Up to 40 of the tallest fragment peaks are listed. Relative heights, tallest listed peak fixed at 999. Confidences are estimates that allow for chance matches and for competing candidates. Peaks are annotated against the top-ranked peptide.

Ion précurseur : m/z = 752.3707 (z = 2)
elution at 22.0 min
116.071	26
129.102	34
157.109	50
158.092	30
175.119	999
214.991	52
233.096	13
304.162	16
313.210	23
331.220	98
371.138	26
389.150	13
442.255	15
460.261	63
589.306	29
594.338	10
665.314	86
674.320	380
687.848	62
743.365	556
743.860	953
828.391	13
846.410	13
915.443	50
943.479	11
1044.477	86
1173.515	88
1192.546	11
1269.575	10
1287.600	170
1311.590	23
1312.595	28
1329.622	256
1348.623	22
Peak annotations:
- 175.12: y1
- 331.22: y2
- 460.26: y3
- 589.31: y4
- 846.41: y6
- 687.85: y10 2+
- 389.15: b3
- 915.44: b7
- 1044.48: b8
- 1173.52: b9
- 1329.62: b10
- 665.31: b10 2+
- 157.11: y1-H2O
- 158.09: y1-NH3
- 313.21: y2-H2O
- 442.26: y3-H2O
- 828.39: y6-H2O
- 371.14: b3-H2O
- 1312.60: b10-NH3
- 233.10: a2
- 743.37: prec-H2O 2+
- 743.86: prec-NH3 2+
Peptide call: EMQLRQEEERR (99%)
Modifications: none | Formula: C59H102N22O22S | Precursor mass error: +0.6 ppm | Explained intensity: 82% | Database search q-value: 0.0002 | Residues the ladder does not order: M2-Q3, L4-R5, Q6-E7

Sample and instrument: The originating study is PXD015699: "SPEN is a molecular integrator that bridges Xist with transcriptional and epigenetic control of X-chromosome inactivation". The sample was prepared from Mus musculus. Experimental condition: material: nuclear extract; extract: GFP-trap immunoprecipitate. Protein digestion was performed with trypsin. Instrument: Q Exactive HF-X, HCD.